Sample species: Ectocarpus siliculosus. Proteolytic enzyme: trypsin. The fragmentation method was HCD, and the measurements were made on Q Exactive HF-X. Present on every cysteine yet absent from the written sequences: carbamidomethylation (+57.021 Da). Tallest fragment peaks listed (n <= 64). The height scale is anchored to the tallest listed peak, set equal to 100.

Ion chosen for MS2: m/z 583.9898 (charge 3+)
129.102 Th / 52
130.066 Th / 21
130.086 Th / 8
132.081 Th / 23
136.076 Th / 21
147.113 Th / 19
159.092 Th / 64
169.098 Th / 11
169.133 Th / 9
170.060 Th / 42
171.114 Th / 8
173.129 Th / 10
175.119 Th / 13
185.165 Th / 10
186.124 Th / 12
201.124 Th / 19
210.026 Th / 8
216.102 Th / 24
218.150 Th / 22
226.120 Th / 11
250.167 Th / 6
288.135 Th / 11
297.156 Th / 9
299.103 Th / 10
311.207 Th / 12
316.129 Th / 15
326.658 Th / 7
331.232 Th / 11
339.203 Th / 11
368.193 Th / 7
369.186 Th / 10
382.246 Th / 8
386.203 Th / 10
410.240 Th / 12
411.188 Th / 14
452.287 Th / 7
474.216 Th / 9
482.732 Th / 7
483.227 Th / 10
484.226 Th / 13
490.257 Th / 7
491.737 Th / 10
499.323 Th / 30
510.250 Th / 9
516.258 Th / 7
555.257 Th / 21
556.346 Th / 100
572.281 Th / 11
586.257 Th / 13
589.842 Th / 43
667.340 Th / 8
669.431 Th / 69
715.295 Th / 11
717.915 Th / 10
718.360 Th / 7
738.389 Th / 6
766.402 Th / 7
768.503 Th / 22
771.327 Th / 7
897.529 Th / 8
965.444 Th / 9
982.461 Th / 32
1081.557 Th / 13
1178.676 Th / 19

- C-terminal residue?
  Residue: lysine (K).

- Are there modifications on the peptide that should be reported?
  No, there is none to report.

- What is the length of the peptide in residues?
  It has 17 residues.

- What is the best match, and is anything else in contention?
  WEGKAPPSEVLGPALAK (0.99)

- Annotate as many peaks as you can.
  129.102 = y1-18, 130.086 = y1-17, 147.113 = y1, 159.092 = Imm-W, 169.098 = internal AP, 171.114 = internal LG, 186.124 = internal GK, 201.124 = y2-17, 218.150 = y2, 226.120 = internal GPA, 250.167 = y5(2+), 288.135 = a2, 316.129 = b2, 326.658 = b6-17(2+), 331.232 = y3, 339.203 = internal LGPA, 386.203 = internal EGKA, 411.188 = internal PPSE, 482.732 = b9-18(2+), 483.227 = b4-18, 484.226 = b4-17, 491.737 = b9(2+), 499.323 = y5, 555.257 = b5-17, 556.346 = y6, 572.281 = b5, 589.842 = y12(2+), 669.431 = y7, 717.915 = y15(2+), 768.503 = y8, 897.529 = y9, 965.444 = b9-17, 982.461 = b9, 1178.676 = y12

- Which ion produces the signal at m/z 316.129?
  The peak at m/z 316.129 comes from b2, that is, the first 2 residues (WE), charge 1+.